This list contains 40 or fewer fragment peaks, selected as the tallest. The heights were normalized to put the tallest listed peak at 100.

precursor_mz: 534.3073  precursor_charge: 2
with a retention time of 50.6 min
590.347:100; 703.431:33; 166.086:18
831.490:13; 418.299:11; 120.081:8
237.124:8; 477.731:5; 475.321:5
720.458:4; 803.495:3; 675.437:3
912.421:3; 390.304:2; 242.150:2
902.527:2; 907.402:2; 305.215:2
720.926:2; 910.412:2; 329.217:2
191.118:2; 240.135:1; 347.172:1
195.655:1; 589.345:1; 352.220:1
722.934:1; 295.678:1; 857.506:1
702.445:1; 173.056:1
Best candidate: [+304.2071]-IGDLQAF
Est. probability: 99%
Mods: a TMTpro tag on the N-terminus; Monoisotopic mass: 1066.5984 Da; Bonds covered: 6 of 6; Precursor neutral mass: 1066.600 Da; Termini: one end was not made by the enzyme; Order not fixed by the main ion series: none
Peak annotations:
590.347:100 b3; 703.431:33 b4; 166.086:18 y1
831.490:13 b5; 418.299:11 b1; 120.081:8 immonium F
237.124:8 y2; 477.731:5 ?; 475.321:5 b2
720.458:4 ?; 803.495:3 a5; 675.437:3 a4
912.421:3 ?; 390.304:2 a1; 242.150:2 LQ internal
902.527:2 b6; 907.402:2 ?; 305.215:2 intact tag
720.926:2 ?; 910.412:2 ?; 329.217:2 ?
191.118:2 ?; 240.135:1 ?; 347.172:1 y3-H2O
195.655:1 ?; 589.345:1 ?; 352.220:1 ?
722.934:1 ?; 295.678:1 ?; 857.506:1 ?
702.445:1 ?; 173.056:1 GD internal

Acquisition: Sample source (organism): Mus musculus. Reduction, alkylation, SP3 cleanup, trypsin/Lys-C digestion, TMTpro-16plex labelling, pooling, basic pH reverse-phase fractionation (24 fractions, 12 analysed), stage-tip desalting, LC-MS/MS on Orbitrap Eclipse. Sample details: multiplex: pooled TMTpro-16plex channels of mixed experimental conditions. Proteolysis was carried out with trypsin. Data were collected with HCD fragmentation on Orbitrap Eclipse.